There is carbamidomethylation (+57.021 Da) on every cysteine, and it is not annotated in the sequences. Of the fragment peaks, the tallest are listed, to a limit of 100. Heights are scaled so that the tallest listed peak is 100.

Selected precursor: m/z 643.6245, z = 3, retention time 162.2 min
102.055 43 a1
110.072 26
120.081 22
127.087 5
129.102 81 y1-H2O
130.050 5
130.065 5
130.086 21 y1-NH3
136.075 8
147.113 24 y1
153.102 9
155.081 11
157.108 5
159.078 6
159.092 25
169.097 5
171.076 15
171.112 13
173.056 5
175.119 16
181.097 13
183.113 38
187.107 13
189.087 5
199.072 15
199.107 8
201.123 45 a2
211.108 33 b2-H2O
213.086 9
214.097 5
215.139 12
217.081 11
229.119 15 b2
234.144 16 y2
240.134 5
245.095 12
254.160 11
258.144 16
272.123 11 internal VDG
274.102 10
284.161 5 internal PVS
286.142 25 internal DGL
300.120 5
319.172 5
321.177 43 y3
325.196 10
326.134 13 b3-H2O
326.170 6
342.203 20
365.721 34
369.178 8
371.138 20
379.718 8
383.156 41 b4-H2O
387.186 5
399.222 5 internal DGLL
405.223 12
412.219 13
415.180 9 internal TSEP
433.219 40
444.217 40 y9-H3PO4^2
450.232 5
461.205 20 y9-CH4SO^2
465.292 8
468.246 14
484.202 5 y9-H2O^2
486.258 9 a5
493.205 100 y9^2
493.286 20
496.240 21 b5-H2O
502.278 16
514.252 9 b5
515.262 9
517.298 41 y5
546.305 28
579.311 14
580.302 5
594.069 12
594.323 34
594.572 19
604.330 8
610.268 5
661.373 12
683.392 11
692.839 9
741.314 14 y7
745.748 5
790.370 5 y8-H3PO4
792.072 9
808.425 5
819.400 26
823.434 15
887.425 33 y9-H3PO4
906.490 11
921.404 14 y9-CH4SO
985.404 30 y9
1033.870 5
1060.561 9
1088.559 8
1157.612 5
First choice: EVDGLLTSEPM[+15.9949]GS[+79.9663]PVSSK [0.99]
Error: +1.6 ppm; Matched intensity: 47%; Backbone bonds with an ion: 8 of 17; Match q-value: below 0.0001; From protein: Ataxin-2-like protein (ATXN2L, Q8WWM7); Residues: 582-599

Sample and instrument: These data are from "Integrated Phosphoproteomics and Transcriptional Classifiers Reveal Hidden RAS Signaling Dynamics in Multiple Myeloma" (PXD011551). Sampled organism(s): Homo sapiens. The sample: health: multiple myeloma; strain: MM.1S; extract: phosphopeptide enrichment (Fe3+-IMAC). Digestion: trypsin. Instrument and fragmentation method: Q Exactive Plus, HCD.